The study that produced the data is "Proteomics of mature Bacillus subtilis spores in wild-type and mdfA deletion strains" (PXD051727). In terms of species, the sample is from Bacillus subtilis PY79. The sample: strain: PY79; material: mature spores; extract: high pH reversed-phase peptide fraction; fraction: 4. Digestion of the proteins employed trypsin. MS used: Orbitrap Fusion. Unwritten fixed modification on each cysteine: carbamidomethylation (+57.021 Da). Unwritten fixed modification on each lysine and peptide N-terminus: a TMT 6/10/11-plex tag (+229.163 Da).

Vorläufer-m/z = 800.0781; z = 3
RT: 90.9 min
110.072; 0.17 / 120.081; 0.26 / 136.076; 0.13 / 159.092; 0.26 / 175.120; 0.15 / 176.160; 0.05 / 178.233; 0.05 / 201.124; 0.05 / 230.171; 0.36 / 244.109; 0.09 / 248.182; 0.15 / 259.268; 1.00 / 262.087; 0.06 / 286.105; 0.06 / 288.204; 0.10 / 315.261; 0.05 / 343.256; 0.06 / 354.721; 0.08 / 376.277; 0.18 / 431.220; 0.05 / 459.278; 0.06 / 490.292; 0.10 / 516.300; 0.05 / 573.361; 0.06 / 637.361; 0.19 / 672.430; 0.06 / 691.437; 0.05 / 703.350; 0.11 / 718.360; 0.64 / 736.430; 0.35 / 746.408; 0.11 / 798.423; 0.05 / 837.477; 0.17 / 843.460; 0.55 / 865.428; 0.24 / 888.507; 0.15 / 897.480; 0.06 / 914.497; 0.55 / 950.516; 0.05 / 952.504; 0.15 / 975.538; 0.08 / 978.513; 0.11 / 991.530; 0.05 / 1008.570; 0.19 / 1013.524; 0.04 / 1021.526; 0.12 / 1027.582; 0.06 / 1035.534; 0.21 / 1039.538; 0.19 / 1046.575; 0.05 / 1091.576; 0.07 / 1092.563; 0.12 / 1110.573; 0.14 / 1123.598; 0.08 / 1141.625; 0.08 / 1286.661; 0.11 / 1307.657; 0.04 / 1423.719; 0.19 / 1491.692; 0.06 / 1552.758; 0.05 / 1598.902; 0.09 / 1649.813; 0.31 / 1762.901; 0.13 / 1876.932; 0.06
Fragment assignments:
y1 +R	175.120
y2 +L	288.204
y6	746.408
y7 +P	843.460
y8 +A	914.497
y9 +I	1027.582
y10 +N	1141.625
b1 +L	343.256
b2 +M[+15.9949]	490.292
b3 +F	637.361
b4 +V	736.430
b5 +T	837.477
b6 +D	952.504
b7 +S	1039.538
b8 +A	1110.573
b3-CH4SO	573.361
b4-CH4SO	672.430
b6-CH4SO	888.507
b7-CH4SO	975.538
b7-H2O	1021.526
b8-CH4SO	1046.575
b8-H2O	1092.563
b10-CH4SO	1307.657
a1	315.261
Imm-F	120.081
tag ion	230.171
Proposed peptide: LM[+15.9949]FVTDSAM[+15.9949]NIAPSLEELR
Assignment confidence: 0.99
Chemical formula: C101[13C]4H173N24[15N]O34S2
Theoretical neutral mass: 2397.2123 Da
Mass error: +0.1 ppm
Share of listed intensity explained: 44%
Protein match: Probable phosphate butyryltransferase (yqiS, P54530)
Protein's organism: Bacillus subtilis